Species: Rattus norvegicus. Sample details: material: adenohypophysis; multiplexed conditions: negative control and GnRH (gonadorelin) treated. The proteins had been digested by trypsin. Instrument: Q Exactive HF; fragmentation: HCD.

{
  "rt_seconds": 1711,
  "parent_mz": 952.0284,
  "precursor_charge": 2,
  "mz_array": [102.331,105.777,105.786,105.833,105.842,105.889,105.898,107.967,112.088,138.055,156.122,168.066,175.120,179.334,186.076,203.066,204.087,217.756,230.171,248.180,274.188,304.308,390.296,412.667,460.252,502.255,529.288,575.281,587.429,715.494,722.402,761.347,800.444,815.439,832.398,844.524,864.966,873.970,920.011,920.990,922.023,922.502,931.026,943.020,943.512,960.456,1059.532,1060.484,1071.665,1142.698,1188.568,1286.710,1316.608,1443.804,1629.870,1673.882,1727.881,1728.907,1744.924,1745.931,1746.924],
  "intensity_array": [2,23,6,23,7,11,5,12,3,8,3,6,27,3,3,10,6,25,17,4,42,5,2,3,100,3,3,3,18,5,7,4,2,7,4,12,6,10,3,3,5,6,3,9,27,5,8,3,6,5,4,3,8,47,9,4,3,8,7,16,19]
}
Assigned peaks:
y1 +R 175.12
y2 +V 274.19
y4 +GE 460.25
y5 +D 575.28
y7 +AW 832.40
y8 +Q 960.46
y9 +V 1059.53
y10 +E 1188.57
b1 +(+229.16)-K(+229.16) 587.43
b2 +Q 715.49
b3 +E 844.52
b5 +VQ 1071.67
b6 +A 1142.70
b8 +WD 1443.80
b8^2 722.40
b10 +GE 1629.87
b10^2 815.44
b11^2 +V 864.97
p-18^2 943.02
p-17^2 943.51
immonium R-17 112.09
cleaved tag 230.17
Proposed peptide: (+229.16)-K(+229.16)QEVQAWDGEVR - 99%
Modifications: a TMT 6/10/11-plex tag on the N-terminus and a TMT 6/10/11-plex tag on K1
Chemical formula: C78[13C]8H137N21[15N]2O25
Theoretical neutral mass: 1902.0365 Da
Precursor error: +3.0 ppm
Share of listed intensity explained: 57%
Cleavages seen: 10 of 11
Protein match: Ubiquitin carboxyl-terminal hydrolase (Usp5, A6ILL7)
Order taken from the database: G9-E10